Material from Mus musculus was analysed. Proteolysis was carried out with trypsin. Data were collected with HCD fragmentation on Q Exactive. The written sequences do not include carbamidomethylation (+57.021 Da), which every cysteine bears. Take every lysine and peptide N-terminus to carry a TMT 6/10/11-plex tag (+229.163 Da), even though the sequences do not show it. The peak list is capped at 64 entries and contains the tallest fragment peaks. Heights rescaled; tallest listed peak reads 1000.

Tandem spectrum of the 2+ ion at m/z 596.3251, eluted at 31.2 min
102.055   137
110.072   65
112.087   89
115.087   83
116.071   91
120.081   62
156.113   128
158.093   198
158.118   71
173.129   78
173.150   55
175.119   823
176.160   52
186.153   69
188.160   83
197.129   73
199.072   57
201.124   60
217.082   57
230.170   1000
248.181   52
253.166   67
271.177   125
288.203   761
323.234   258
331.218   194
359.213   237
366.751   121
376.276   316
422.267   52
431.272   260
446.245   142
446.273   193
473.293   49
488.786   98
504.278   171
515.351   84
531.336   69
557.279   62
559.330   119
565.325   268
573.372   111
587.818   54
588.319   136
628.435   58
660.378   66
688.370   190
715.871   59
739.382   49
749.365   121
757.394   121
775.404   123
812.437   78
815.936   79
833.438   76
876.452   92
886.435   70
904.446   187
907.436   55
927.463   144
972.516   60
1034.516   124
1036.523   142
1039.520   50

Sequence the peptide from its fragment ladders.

The precursor ion at m/z 596.3251 carries charge 2+, so its neutral mass is 1190.636 Da.

y ions, from the C-terminus, starting at water plus a proton (19.018):
y1 175.119: +156.101 = R
y2 288.203: +113.084 = L/I
y4 504.278: +216.075 = a mass that would fit D + T, or E + S
y ion 833.438: +329.160 = an unresolved gap
From the final y ion to the whole peptide (MH+): 358.20 = E with the terminal +229.16

b series, read from the N-terminus, starting from a proton (1.007):
b1 359.213: +358.206 = E with the terminal +229.16
b2 446.245: +87.032 = S
b3 559.330: +113.085 = L/I
b4 688.370: +129.040 = E
b5 775.404: +87.034 = S
b6 904.446: +129.042 = E
Last b -> MH+ - H2O (whole peptide): 269.19 = a mass that would fit L/I + R

Answer: the peptide is ESIESEIR, with calculated mass 1190.635 Da. The masses do not tell L from I, so that choice is not read from the ladders.

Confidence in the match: 0.99
Annotated peaks: 175.119 is y1, 288.203 is y2, 504.278 is y4, 833.438 is y7, 359.213 is b1, 446.245 is b2, 559.330 is b3, 688.370 is b4, 775.404 is b5, 904.446 is b6, 158.093 is y1-NH3, 271.177 is y2-NH3, 757.394 is b5-H2O, 886.435 is b6-H2O, 331.218 is a1, 531.336 is a3, 660.378 is a4, 876.452 is a6, 587.818 is precursor-NH3 2+, 102.055 is immonium E, 112.087 is immonium R-NH3, 230.170 is cleaved tag